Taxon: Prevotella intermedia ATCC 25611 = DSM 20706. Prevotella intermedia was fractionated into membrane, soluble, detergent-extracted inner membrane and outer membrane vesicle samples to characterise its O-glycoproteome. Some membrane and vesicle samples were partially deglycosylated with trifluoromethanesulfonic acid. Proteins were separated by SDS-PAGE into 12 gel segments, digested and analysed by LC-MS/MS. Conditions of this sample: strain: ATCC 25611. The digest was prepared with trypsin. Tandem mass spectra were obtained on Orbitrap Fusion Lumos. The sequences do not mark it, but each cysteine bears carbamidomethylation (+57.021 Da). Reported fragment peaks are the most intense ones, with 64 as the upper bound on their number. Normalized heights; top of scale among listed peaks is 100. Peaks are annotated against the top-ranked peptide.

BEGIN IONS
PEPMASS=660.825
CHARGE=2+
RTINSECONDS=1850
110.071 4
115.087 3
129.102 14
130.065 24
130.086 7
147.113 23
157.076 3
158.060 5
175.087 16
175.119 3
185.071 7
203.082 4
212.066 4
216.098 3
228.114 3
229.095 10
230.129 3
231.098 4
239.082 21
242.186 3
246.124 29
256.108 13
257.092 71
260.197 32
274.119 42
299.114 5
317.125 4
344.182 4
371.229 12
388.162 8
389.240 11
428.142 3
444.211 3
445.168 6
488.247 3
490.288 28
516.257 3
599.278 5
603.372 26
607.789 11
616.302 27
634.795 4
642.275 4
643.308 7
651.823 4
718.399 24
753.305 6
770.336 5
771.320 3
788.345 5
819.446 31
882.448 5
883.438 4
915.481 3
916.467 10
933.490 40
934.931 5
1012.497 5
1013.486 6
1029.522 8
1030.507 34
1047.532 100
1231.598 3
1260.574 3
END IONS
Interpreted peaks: {"y1": 147.11, "y2": 260.20, "y3": 389.24, "y4": 490.29, "y5": 603.37, "y6": 718.40, "y7": 819.45, "y8": 933.49, "y9": 1047.53, "b2": 274.12, "b3": 388.16, "y1-H2O": 129.10, "y1-NH3": 130.09, "y2-H2O": 242.19, "y3-H2O": 371.23, "y8-H2O": 915.48, "y8-NH3": 916.47, "y9-H2O": 1029.52, "y9-NH3": 1030.51, "y10-H2O": 1231.60, "y10-H2O^2": 616.30, "b2-H2O": 256.11, "a2": 246.12, "prec-H2O^2": 651.82, "int(NT)": 216.10, "int(NN)": 229.10, "int(TE)": 231.10, "int(W(ox)N)": 317.13, "int(LTE)": 344.18, "int(NTDL)": 444.21, "int(NNTD)": 445.17}
Possible sequences:
- AW(ox)NNTDLTELK 0.75